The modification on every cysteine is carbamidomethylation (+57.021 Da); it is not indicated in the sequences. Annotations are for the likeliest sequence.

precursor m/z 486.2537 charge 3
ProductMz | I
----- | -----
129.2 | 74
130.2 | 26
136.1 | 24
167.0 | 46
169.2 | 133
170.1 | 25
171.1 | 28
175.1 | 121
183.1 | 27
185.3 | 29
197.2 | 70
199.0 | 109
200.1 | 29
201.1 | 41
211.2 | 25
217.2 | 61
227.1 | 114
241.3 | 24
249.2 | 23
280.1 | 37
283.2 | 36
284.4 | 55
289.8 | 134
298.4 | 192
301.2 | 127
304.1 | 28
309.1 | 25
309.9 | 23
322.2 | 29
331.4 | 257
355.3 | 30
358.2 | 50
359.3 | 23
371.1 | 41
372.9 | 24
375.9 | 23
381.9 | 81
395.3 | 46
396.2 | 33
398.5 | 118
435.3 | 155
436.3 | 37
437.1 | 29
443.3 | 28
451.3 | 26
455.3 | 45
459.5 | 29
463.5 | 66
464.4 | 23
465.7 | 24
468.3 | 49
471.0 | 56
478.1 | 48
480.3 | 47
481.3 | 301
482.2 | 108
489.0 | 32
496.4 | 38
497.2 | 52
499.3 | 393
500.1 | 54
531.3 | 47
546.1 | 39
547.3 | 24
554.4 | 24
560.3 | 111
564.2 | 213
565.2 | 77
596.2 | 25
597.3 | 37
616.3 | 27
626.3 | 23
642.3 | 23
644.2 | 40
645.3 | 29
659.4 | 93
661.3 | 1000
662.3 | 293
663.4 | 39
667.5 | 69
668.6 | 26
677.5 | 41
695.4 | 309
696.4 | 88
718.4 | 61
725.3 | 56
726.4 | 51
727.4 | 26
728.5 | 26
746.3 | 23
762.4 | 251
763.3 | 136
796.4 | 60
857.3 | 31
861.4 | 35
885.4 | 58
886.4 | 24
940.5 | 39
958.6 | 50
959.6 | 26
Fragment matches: 175.1 [y1+], 304.1 [y2+], 435.3 [y3+], 564.2 [y4+], 661.3 [y5+], 331.4 [y5++], 762.4 [y6+], 381.9 [y6++], 861.4 [y7+], 301.2 [b3+], 499.3 [b5+], 695.4 [b7+], 796.4 [b8+], 481.3 [b5-H2O+], 289.8 [b6-H2O++], 436.3 [y3+ M+1], 500.1 [b5+ M+1], 565.2 [y4+ M+1], 662.3 [y5+ M+1], 696.4 [b7+ M+1], 763.3 [y6+ M+1]
Shortlist: {"KATPTPVTPEMER": "99%"}
Modifications: none
Formula: C62H105N17O21S
Calculated mass: 1455.7392 Da
Mass error: +0.1 ppm
Source protein: Nebulin (NEB, P20929)
Position in protein: 8233-8245
Organism: Homo sapiens
Residues the ladder does not order: K1-T3, P4-T5

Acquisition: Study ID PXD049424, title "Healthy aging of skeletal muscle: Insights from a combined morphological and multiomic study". Organism(s): Homo sapiens. Conditions of this sample: material: skeletal muscle biopsy; clinical group: healthy (no neuromuscular disorder); extract: whole tissue protein lysate, tryptic digest. Protein digestion was performed with trypsin. MS/MS on Orbitrap Fusion Lumos, fragmentation by HCD. Fragments were measured at unit resolution, so match them within 0.5 m/z.